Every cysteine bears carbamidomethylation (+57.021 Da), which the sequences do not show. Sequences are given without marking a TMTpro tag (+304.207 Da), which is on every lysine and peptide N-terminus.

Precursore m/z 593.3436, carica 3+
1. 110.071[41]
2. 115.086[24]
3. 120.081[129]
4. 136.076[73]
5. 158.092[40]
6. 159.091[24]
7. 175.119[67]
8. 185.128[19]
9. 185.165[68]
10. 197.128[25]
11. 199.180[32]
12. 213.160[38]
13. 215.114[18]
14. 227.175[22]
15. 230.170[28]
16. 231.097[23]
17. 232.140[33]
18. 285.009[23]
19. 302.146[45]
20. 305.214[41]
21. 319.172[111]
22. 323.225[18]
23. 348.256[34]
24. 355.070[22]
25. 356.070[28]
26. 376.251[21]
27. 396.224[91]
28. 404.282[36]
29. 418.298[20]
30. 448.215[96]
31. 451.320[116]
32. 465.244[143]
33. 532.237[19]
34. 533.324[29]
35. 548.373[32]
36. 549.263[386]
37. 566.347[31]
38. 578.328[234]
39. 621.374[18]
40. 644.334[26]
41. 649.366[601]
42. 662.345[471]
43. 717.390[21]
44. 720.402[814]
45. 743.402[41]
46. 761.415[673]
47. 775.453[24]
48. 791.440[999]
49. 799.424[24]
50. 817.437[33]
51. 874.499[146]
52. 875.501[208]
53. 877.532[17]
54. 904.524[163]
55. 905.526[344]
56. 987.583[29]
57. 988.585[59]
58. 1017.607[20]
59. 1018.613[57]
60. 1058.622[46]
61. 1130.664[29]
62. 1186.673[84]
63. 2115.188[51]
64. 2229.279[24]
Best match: CLAAALIVLTESGR
Reliability: secure
Modifications: only the fixed ones | Elemental formula: C71[13C]7H137N19[15N]2O23S | Intensity explained: 75% | Neutral mass: 1777.009 Da
Peaks accounted for:
- 175.12: y_1
- 232.14: y_2
- 319.17: y_3
- 448.22: y_4
- 549.26: y_5
- 662.35: y_6
- 761.42: y_7
- 874.50: y_8
- 987.58: y_9
- 1058.62: y_10
- 465.24: b_1
- 578.33: b_2
- 649.37: b_3
- 720.40: b_4
- 791.44: b_5
- 904.52: b_6
- 1017.61: b_7
- 158.09: y_1-NH3
- 215.11: y_2-NH3
- 302.15: y_3-NH3
- 532.24: y_5-NH3
- 644.33: y_6-H2O
- 743.40: y_7-H2O
- 621.37: a_3
- 185.13: internal-LA
- 185.17: internal-IV-CO
- 199.18: internal-LI-CO
- 213.16: internal-IV
- 227.18: internal-LI
- 231.10: internal-TE
- 305.21: intact tag

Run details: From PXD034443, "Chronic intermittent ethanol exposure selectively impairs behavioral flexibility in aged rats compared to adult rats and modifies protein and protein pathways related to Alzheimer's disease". This sample is of Rattus norvegicus origin. Enzyme: trypsin. Instrument for these spectra: Q Exactive HF.